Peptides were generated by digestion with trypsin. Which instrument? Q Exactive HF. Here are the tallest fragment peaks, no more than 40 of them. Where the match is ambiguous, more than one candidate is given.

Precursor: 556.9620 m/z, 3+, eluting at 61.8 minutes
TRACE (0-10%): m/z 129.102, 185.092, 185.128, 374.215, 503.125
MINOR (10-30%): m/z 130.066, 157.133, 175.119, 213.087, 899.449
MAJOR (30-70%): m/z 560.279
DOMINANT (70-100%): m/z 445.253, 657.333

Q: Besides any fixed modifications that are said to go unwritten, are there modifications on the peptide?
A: None to report.

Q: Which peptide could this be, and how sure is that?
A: AIEKEWAALPDAAQR [0.99]

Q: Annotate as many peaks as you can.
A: 157.13 (a2), 175.12 (y1), 185.09 (internal-PD-CO), 185.13 (b2), 213.09 (internal-PD), 374.22 (y3), 445.25 (y4), 560.28 (y5), 657.33 (y6), 899.45 (b8)

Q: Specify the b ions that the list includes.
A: b2 and b8.

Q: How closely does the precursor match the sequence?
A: Using the theoretical m/z of 556.9616, one obtains an error of +0.6 ppm.